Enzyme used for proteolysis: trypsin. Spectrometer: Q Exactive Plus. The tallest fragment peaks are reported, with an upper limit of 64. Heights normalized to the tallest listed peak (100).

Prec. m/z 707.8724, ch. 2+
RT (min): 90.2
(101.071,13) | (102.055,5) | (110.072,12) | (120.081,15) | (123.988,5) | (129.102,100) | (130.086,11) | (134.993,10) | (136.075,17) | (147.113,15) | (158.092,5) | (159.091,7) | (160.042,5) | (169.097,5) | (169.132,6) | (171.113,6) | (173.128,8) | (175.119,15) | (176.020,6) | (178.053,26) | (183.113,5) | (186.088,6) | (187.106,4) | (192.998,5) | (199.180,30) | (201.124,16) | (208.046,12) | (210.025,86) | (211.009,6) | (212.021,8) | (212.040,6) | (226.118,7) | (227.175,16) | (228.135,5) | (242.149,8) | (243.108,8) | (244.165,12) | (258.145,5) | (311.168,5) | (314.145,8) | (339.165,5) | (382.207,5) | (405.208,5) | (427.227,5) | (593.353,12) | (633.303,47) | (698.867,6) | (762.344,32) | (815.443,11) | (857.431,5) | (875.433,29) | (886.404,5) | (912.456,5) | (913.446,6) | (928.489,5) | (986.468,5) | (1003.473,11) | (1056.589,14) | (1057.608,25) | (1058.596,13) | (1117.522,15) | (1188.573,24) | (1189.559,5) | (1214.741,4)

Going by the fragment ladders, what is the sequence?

Neutral precursor mass: 1413.730 Da, from m/z 707.8724 at charge 2+.

y ladder, read from the C-terminal end, beginning with water plus a proton (19.018):
y1 175.119: +156.101 = R
y3 405.208: +230.089 = maybe E + T, or M + V; order not shown
y5 633.303: +228.095 = maybe D + L/I, or E + V, or M + P, or N + N; order not shown
y6 762.344: +129.041 = E
y7 875.433: +113.089 = L/I
y8 1003.473: +128.040 = Q
y9 1117.522: +114.049 = N
y10 1188.573: +71.051 = A
The gap from the last y ion to the whole peptide (MH+) is 226.16, which corresponds to a gap consistent with L/I + L/I

These singly charged ions give only part of the sequence: [226.16]ANQLE[228.095][230.089]R. Mass does not tell L from I, so L stands for either.

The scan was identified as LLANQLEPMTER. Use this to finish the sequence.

226.16 Da is LL, whose residues add up to 226.168.
228.095 Da is PM, whose residues add up to 228.093.
230.089 Da is TE, whose residues add up to 230.090.
Total: 1413.729 Da calculated, 1413.730 Da from the precursor.

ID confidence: 99%
Marked peaks: 101.071 (Imm-Q), 102.055 (Imm-E), 158.092 (y(1)-NH3), 175.119 (y(1)), 199.180 (a(2)), 227.175 (b(2)), 314.145 (internal-ANQ), 405.208 (y(3)), 427.227 (internal-LANQ), 633.303 (y(5)), 698.867 (precursor-H2O++), 762.344 (y(6)), 857.431 (y(7)-H2O), 875.433 (y(7)), 986.468 (y(8)-NH3), 1003.473 (y(8)), 1117.522 (y(9)), 1188.573 (y(10))